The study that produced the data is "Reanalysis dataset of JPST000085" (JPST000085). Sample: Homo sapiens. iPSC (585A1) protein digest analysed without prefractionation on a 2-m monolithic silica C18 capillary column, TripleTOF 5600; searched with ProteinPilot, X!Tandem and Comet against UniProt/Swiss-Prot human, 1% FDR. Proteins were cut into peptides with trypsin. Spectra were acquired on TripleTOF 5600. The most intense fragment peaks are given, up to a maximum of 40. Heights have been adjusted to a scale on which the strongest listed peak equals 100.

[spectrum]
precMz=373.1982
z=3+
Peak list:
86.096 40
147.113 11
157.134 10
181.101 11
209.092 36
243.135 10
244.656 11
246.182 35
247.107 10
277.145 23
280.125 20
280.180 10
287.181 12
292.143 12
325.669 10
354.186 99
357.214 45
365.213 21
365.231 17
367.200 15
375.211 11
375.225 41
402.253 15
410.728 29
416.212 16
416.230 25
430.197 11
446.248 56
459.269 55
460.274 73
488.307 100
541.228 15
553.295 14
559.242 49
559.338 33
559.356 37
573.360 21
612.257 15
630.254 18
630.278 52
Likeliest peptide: DKEGEALEVK 0.99
Modifications: none
Calculated monoisotopic mass: 1116.5663 Da
Matched intensity: 44%
Protein: Mitochondrial import receptor subunit TOM70 (TOMM70, O94826)
Protein positions: 284-293
Protein's organism: Homo sapiens
Neutral mass: 1116.573 Da
Order not fixed by the main ion series: D1-G4
Marked peaks:
ion	m/z
immonium L/I	86.096
y1	147.113
internal-LE	243.135
y4++	244.656
y2	246.182
b5++	280.125
y5++	280.180
y3-H2O	357.214
y3	375.225
b4	430.197
y4	488.307
b5-H2O	541.228
b5	559.242
y5	559.338
b6-H2O	612.257
b6	630.278